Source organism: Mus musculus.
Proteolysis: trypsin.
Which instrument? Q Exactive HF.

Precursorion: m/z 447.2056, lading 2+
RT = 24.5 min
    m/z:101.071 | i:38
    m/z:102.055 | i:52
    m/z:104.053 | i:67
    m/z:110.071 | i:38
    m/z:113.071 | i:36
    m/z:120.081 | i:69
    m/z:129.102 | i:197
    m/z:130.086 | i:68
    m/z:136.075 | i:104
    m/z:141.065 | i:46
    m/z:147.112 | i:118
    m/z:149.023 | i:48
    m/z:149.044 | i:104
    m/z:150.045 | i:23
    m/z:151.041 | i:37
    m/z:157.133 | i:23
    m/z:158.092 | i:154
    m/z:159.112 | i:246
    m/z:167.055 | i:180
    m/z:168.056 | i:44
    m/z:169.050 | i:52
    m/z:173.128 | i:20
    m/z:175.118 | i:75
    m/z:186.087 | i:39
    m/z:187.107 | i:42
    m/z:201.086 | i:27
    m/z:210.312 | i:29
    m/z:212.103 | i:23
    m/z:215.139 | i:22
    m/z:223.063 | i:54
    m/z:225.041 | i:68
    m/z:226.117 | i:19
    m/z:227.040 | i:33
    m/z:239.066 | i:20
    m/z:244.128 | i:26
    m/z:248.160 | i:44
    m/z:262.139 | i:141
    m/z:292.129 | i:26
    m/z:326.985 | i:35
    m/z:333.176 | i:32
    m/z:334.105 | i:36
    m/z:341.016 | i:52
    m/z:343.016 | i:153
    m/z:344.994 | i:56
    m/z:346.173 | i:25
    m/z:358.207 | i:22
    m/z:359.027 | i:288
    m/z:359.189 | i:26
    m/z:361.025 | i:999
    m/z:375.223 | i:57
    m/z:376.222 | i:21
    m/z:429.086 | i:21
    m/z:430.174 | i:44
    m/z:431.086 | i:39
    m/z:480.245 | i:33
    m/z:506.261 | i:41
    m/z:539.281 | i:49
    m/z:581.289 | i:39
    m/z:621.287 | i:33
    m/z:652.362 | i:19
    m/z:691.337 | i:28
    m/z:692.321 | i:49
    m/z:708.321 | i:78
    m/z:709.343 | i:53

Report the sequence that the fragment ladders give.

The 2+ precursor at m/z 447.2056 corresponds to a neutral mass of 892.397 Da.

With water plus a proton (19.018) as the starting point, the y ladder from the C-terminus reads:
y1 147.112: +128.094 = K
y2 262.139: +115.027 = D
y3 375.223: +113.084 = L/I
y4 506.261: +131.038 = M
y5 621.287: +115.026 = D
y6 708.321: +87.034 = S
Last y ion to MH+: 185.08 = a gap consistent with A + N, or G + Q

These steps get as far as {185.08}SDMLDK, leaving the gaps open. L is written for L/I.

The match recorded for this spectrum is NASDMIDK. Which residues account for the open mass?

Gap 185.08 -> NA (185.080)
Calculated mass 892.396 Da; observed 892.397 Da.

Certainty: 0.99
Annotation:
- y(1), 147.112
- y(2), 262.139
- y(3), 375.223
- y(4), 506.261
- y(5), 621.287
- y(6), 708.321
- b(2), 186.087
- y(1)-H2O, 129.102
- y(1)-NH3, 130.086
- y(2)-H2O, 244.128
- a(2), 158.092
- imm. M, 104.053